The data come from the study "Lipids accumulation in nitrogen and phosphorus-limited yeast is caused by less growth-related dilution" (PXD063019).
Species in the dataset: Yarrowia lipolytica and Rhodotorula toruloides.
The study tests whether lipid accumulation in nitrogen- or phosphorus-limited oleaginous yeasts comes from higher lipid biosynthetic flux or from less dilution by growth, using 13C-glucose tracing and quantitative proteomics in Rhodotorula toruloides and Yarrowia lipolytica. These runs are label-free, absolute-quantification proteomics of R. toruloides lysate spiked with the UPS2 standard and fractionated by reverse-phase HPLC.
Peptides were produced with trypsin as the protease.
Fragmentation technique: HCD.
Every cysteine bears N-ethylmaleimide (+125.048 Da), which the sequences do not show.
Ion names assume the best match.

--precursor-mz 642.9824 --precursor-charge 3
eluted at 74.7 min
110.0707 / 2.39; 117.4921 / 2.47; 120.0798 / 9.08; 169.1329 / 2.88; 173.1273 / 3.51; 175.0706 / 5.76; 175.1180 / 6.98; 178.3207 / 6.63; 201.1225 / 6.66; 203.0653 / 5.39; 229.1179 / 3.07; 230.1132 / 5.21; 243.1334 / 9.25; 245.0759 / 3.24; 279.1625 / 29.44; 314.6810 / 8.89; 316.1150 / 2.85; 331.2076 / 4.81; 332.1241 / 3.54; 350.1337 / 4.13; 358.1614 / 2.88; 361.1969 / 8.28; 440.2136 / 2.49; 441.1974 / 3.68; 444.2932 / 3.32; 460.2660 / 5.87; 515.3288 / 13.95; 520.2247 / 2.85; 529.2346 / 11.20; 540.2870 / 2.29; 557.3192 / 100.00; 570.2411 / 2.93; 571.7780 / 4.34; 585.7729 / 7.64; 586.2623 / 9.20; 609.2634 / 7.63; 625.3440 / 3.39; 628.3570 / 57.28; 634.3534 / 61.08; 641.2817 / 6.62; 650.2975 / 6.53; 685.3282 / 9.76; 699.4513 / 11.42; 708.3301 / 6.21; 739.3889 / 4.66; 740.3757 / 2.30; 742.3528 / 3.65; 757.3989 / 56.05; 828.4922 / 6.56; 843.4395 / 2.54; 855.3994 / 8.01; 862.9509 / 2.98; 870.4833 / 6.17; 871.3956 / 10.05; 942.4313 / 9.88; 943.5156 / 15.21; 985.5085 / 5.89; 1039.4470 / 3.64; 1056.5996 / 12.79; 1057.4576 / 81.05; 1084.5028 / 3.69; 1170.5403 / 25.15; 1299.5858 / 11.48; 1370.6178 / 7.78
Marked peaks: 557.3192 (y4+) | 1057.4576 (b10+) | 628.3570 (y5+) | 757.3989 (y6+) | 279.1625 (y4++) | 1170.5403 (b11+) | 1299.5858 (b12+) | 529.2346 (b10++) | 871.3956 (b8+) | 942.4313 (b9+) | 685.3282 (b6+) | 243.1334 (LE internal) | 586.2623 (b5+) | 120.0798 (F immonium) | 314.6810 (y5++) | 361.1969 (y2+) | 1370.6178 (b13+) | 585.7729 (b11++) | 175.1180 (y1+) | 201.1225 (DL-CO internal) | 641.2817 (b12-H2O++) | 650.2975 (b12++) | 870.4833 (y7+) | 985.5085 (y8+) | 460.2660 (y3+) | 175.0706 (a2+) | 203.0653 (b2+) | 739.3889 (y6-H2O+) | 350.1337 (b3+) | 742.3528 (b7+) | 1039.4470 (b10-H2O+) | 332.1241 (b3-H2O+) | 229.1179 (DL internal) | 862.9509 (y15++) | 358.1614 (DLE internal) | 316.1150 (EAD internal) | 520.2247 (b10-H2O++) | 110.0707 (H immonium) | 740.3757 (y6-NH3+) | 540.2870 (y4-NH3+)
ID: DSFVHVGEADLEAPVWR (confidence 99%)
PTMs: none | Molecular formula: C87H127N23O27 | Monoisotopic mass: 1925.9272 Da | Error: -0.9 ppm | Intensity explained: 74% | Bond coverage: 14 of 16 | From protein: Protein PBN1 (FGENESH: predicted gene_7.34, A0A0K3CFS3) | Location: 70-86 | Observed mass: 1925.925 Da | Stretches of unproven order: D1-S2, V4-H5
Probably co-isolated: QTIDEAIALGVR, 2+, precursor 643.36. Ions: 230.1132 (b2+) | 331.2076 (y3+) | 444.2932 (y4+) | 515.3288 (y5+) | 699.4513 (y7+) | 828.4922 (y8+) | 943.5156 (y9+) | 1056.5996 (y10+)